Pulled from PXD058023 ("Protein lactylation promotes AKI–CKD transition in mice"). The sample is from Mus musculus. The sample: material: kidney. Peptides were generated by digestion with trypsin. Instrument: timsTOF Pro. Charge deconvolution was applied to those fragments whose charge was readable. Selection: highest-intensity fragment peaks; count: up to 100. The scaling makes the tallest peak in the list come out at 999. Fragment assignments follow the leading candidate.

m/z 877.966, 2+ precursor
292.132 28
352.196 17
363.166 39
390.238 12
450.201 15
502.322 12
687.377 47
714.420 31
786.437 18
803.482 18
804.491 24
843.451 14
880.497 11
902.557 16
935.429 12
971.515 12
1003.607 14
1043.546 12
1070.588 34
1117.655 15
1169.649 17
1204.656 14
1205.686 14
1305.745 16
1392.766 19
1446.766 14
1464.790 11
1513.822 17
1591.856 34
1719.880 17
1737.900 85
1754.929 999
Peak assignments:
502.322,y4
803.482,y6
902.557,y7
1003.607,y8
1117.655,y9
1204.656,y10
1305.745,y11
1392.766,y12
1591.856,y14
292.132,b2
363.166,b3
450.201,b4
1446.766,y13-NH3
935.429,b9-NH3
1754.929,p
Suggested sequence: YQASTSNTVSK(+86.04)LLEK
Confidence: 85%
Modified residues: hydroxyisobutyrylation on K11
Calculated monoisotopic mass: 1753.9098 Da
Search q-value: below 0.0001
Organism: Mus musculus